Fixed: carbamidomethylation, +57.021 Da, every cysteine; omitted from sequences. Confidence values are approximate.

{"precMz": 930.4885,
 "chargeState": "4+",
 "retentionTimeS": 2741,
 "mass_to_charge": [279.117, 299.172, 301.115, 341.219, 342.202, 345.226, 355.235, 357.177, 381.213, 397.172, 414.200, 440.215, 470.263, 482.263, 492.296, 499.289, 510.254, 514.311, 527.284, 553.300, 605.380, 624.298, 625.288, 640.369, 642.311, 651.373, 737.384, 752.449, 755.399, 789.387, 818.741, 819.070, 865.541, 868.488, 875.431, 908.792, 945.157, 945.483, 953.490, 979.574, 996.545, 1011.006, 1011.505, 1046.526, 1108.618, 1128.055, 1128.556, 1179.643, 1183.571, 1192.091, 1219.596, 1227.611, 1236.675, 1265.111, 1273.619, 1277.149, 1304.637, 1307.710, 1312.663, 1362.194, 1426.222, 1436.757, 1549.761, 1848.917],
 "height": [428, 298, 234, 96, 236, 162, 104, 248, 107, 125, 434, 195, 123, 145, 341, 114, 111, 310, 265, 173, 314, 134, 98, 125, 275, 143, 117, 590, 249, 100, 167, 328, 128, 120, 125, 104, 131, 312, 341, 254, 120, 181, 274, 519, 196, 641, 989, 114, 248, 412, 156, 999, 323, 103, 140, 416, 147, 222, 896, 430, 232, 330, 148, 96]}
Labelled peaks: 514.31 is y4 | 651.37 is y5 +H | 1549.76 is y12 | 953.49 is y15^2 +TVR | 1011.01 is y16^2 +D | 1046.53 is y17^2 +A | 1128.06 is y18^2 +Y | 1192.09 is y19^2 +Q | 1227.61 is y20^2 +A | 818.74 is y20^3 | 1277.15 is y21^2 +V | 1312.66 is y22^2 +A | 875.43 is y22^3 | 1362.19 is y23^2 +V | 1426.22 is y24^2 +Q | 342.20 is b3 +LDI | 527.28 is b5 +GQ | 642.31 is b6 +D | 755.40 is b7 +L | 868.49 is b8 +I | 996.55 is b9 +Q | 1183.57 is y19-17^2 | 381.21 is b4-18 | 510.25 is b5-17 | 624.30 is b6-18 | 625.29 is b6-17 | 737.38 is b7-18 | 499.29 is a5 | 299.17 is internal IGQ | 301.12 is internal GQD | 341.22 is internal IQV | 355.24 is internal LIQ | 357.18 is internal QDL | 414.20 is internal DIGQ | 470.26 is internal QDLI | 819.07 is y20^3 13C | 1011.51 is y16^2 13C | 1128.56 is y18^2 13C
Interpretation: LDIGQDLIQVAVAQYADTVRPEFYFNTHPNKR [fairly confident]
Share of listed intensity explained: 67%
Bonds covered: 17 of 31
Measured neutral mass: 3717.925 Da
Order taken from the database: L1-I3, G4-Q5, T18-R20, P21-T27, P29-R32

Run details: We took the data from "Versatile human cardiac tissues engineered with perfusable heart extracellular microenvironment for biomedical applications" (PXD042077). Sample: Sus scrofa domesticus. Experimental condition: material: decellularized heart extracellular matrix hydrogel. Protease: trypsin. Which instrument and fragmentation? Q Exactive HF and HCD.